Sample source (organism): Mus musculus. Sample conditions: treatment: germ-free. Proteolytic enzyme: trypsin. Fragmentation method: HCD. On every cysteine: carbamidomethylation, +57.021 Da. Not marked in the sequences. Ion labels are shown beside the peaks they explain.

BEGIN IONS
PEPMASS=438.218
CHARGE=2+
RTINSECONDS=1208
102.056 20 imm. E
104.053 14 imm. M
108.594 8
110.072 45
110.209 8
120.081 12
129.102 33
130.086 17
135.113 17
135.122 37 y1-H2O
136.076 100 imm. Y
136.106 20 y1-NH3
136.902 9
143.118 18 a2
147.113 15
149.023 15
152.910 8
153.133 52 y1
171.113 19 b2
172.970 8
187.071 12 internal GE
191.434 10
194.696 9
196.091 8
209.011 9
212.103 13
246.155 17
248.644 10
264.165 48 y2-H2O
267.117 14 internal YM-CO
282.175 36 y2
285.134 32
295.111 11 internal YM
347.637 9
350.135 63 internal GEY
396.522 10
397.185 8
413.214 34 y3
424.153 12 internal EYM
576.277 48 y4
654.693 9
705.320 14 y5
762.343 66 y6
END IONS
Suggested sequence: LGEYMEK[Label:13C(6)]
Probability: 0.99
PTMs: a heavy SILAC label on K7
Elemental formula: C32[13C]6H60N8O13S
Calculated mass: 874.4202 Da
Share of listed intensity explained: 65%
Bond coverage: 6 of 6
Measured neutral mass: 874.421 Da
Order not fixed by the main ion series: none